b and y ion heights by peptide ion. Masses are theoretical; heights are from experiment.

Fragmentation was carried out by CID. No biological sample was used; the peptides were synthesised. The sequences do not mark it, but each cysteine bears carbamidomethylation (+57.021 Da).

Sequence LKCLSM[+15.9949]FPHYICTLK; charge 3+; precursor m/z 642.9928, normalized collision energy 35
{242.186, 5} b2
{258.154, 1} b4^2+
{260.197, 1} y2
{261.141, 1} y4^2+
{361.245, 1} y3
{375.188, 1} b6^2+
{402.217, 4} b3
{448.722, 1} b7^2+
{497.248, 1} b8^2+
{515.301, 3} b4
{516.271, 2} y8^2+
{521.275, 2} y4
{565.778, 2} b9^2+
{589.805, 2} y9^2+
{602.333, 1} b5
{634.359, 9} y5
{663.323, 2} y10^2+
{703.852, 1} b11^2+
{706.839, 10} y11^2+
{749.368, 1} b6
{763.381, 21} y12^2+
{783.867, 1} b12^2+
{797.423, 5} y6
{834.391, 10} b13^2+
{843.396, 100} y13^2+
{890.933, 2} b14^2+
{896.437, 1} b7
{907.444, 2} y14^2+
{934.482, 1} y7
{1031.534, 5} y8
{1130.549, 1} b9
{1178.603, 1} y9
{1293.612, 1} b10
{1325.638, 1} y10
{1412.670, 1} y11

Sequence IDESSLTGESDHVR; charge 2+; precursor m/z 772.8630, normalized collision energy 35
{229.118, 2} b2
{274.187, 4} y2
{358.161, 4} b3
{400.188, 2} y7^2+
{411.246, 19} y3
{445.193, 3} b4
{450.712, 4} y8^2+
{507.254, 2} y9^2+
{526.273, 9} y4
{532.225, 6} b5
{550.770, 4} y10^2+
{594.286, 14} y11^2+
{613.305, 35} y5
{636.273, 1} b12^2+
{645.309, 6} b6
{658.807, 50} y12^2+
{716.321, 14} y13^2+
{742.348, 15} y6
{746.357, 8} b7
{799.369, 92} y7
{803.378, 2} b8
{900.417, 100} y8
{932.421, 5} b9
{1013.501, 27} y9
{1019.453, 1} b10
{1100.533, 20} y10
{1134.480, 3} b11
{1187.565, 11} y11
{1271.539, 6} b12
{1316.608, 2} y12
{1370.607, 9} b13
{1431.635, 1} y13

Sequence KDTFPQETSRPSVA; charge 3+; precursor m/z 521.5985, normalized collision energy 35
{173.092, 1} b3^2+
{189.123, 1} y2
{244.129, 1} b2
{265.158, 1} y5^2+
{276.155, 1} y3
{295.153, 1} b5^2+
{308.674, 1} y6^2+
{345.177, 2} b3
{359.182, 12} b6^2+
{359.198, 12} y7^2+
{373.208, 25} y4
{423.703, 17} b7^2+
{423.719, 17} y8^2+
{474.227, 18} b8^2+
{487.749, 1} y9^2+
{492.245, 23} b4
{529.309, 4} y5
{536.275, 8} y10^2+
{589.298, 2} b5
{595.794, 45} b10^2+
{609.809, 1} y11^2+
{616.341, 13} y6
{644.320, 1} b11^2+
{660.333, 1} y12^2+
{687.836, 10} b12^2+
{717.357, 20} b6
{717.389, 20} y7
{737.370, 100} b13^2+
{846.399, 10} b7
{846.432, 10} y8
{947.447, 1} b8

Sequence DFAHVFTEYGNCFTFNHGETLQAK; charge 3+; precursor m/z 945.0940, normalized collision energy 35
{334.140, 1} b3
{345.195, 1} y6^2+
{346.208, 1} y3
{409.695, 1} b7^2+
{442.235, 1} y8^2+
{459.293, 2} y4
{471.199, 14} b4
{474.217, 1} b8^2+
{499.257, 1} y9^2+
{555.748, 1} b9^2+
{560.340, 4} y5
{570.267, 16} b5
{584.259, 1} b10^2+
{623.315, 2} y11^2+
{641.280, 1} b11^2+
{689.383, 2} y6
{696.849, 2} y12^2+
{717.336, 8} b6
{721.296, 3} b12^2+
{746.404, 8} y7
{776.864, 2} y13^2+
{818.383, 4} b7
{833.886, 30} y14^2+
{845.354, 3} b14^2+
{862.396, 13} y15^2+
{883.463, 7} y8
{918.888, 3} b15^2+
{947.426, 1} b8
{975.909, 1} b16^2+
{997.506, 5} y9
{1008.449, 8} y17^2+
{1044.439, 6} b17^2+
{1058.973, 24} y18^2+
{1072.950, 1} b18^2+
{1110.489, 5} b9
{1132.507, 100} y19^2+
{1137.471, 4} b19^2+
{1144.575, 6} y10
{1167.510, 2} b10
{1182.042, 38} y20^2+
{1187.995, 1} b20^2+
{1244.537, 9} b21^2+
{1245.622, 9} y11
{1250.571, 3} y21^2+
{1281.553, 2} b11
{1286.090, 3} y22^2+
{1308.566, 5} b22^2+
{1344.085, 7} b23^2+
{1359.624, 1} y23^2+
{1392.691, 2} y12
{1441.584, 1} b12
{1552.721, 1} y13
{1588.653, 1} b13
{1666.764, 1} y14
{1689.700, 1} b14
{1723.786, 1} y15
{1836.769, 1} b15
{1886.849, 1} y16
{1950.812, 1} b16

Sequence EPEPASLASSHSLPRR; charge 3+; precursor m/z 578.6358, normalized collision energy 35
{166.114, 1} y2^2+
{175.119, 2} y1
{214.640, 1} y3^2+
{227.103, 7} b2
{271.182, 2} y4^2+
{314.698, 7} y5^2+
{331.220, 1} y2
{356.145, 1} b3
{383.228, 3} y6^2+
{426.744, 6} y7^2+
{428.273, 5} y3
{453.198, 1} b4
{470.260, 19} y8^2+
{505.778, 100} y9^2+
{524.235, 1} b5
{541.357, 2} y4
{553.759, 4} b11^2+
{562.320, 61} y10^2+
{605.836, 97} y11^2+
{611.267, 1} b6
{628.389, 1} y5
{641.355, 14} y12^2+
{653.817, 1} b13^2+
{689.881, 73} y13^2+
{702.344, 1} b14^2+
{724.351, 1} b7
{754.402, 26} y14^2+
{765.448, 2} y6
{795.388, 1} b8
{802.929, 1} y15^2+
{882.420, 1} b9
{939.512, 1} y8
{1010.549, 1} y9
{1106.511, 1} b11
{1193.543, 1} b12

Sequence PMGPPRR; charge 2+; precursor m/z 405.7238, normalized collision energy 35
{175.119, 82} y1
{229.101, 34} b2
{263.166, 38} y4^2+
{286.122, 26} b3
{291.677, 100} y5^2+
{331.220, 10} y2
{357.197, 62} y6^2+
{383.175, 49} b4
{428.273, 14} y3
{480.228, 16} b5
{525.326, 22} y4
{582.347, 95} y5
{636.329, 61} b6
{713.388, 18} y6

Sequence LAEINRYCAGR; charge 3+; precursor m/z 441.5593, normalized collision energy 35
{152.092, 1} y3^2+
{175.119, 1} y1
{185.128, 9} b2
{232.108, 1} y4^2+
{232.140, 1} y2
{303.178, 1} y3
{313.639, 1} y5^2+
{314.171, 3} b3
{349.203, 4} b6^2+
{391.690, 2} y6^2+
{427.255, 1} b4
{430.735, 1} b7^2+
{448.711, 9} y7^2+
{463.208, 2} y4
{505.253, 11} y8^2+
{510.750, 1} b8^2+
{541.298, 1} b5
{546.269, 1} b9^2+
{569.775, 100} y9^2+
{574.779, 1} b10^2+
{605.293, 15} y10^2+
{626.271, 1} y5
{697.399, 1} b6
{782.373, 1} y6
{860.462, 1} b7
{1009.500, 1} y8

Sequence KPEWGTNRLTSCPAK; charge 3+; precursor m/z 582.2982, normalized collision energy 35
{218.150, 1} y2
{226.155, 3} b2
{238.120, 1} y4^2+
{271.142, 1} b4^2+
{299.653, 1} b5^2+
{315.203, 3} y3
{350.177, 1} b6^2+
{355.198, 1} b3
{407.198, 1} b7^2+
{475.233, 1} y4
{485.249, 2} b8^2+
{523.774, 1} y9^2+
{541.277, 2} b4
{562.265, 3} y5
{592.315, 1} b10^2+
{598.298, 1} b5
{602.809, 7} y11^2+
{635.831, 2} b11^2+
{663.313, 2} y6
{695.848, 25} y12^2+
{699.346, 1} b6
{715.846, 6} b12^2+
{760.370, 28} y13^2+
{764.372, 1} b13^2+
{776.397, 2} y7
{799.891, 23} b14^2+
{808.896, 100} y14^2+
{813.389, 1} b7
{932.498, 1} y8
{969.490, 1} b8
{1046.541, 1} y9
{1147.589, 1} y10
{1183.622, 1} b10
{1204.610, 1} y11
{1390.690, 1} y12

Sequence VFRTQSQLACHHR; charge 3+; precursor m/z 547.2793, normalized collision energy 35
{175.119, 32} y1
{202.126, 10} b3^2+
{225.122, 6} y3^2+
{247.144, 1} b2
{252.650, 5} b4^2+
{305.137, 15} y4^2+
{312.178, 42} y2
{340.656, 11} y5^2+
{360.195, 12} b6^2+
{397.198, 27} y6^2+
{403.245, 21} b3
{424.225, 16} b7^2+
{449.237, 100} y3
{461.227, 26} y7^2+
{480.767, 54} b8^2+
{504.293, 40} b4
{504.743, 40} y8^2+
{516.285, 83} b9^2+
{609.267, 83} y4
{619.296, 38} y10^2+
{632.352, 15} b5
{664.830, 14} b11^2+
{680.305, 98} y5
{719.383, 72} b6
{733.359, 52} b12^2+
{770.881, 19} y12^2+
{793.389, 44} y6
{847.442, 47} b7
{921.447, 6} y7
{960.526, 15} b8
{1031.563, 9} b9
{1191.594, 10} b10
{1237.585, 1} y10
{1328.653, 2} b11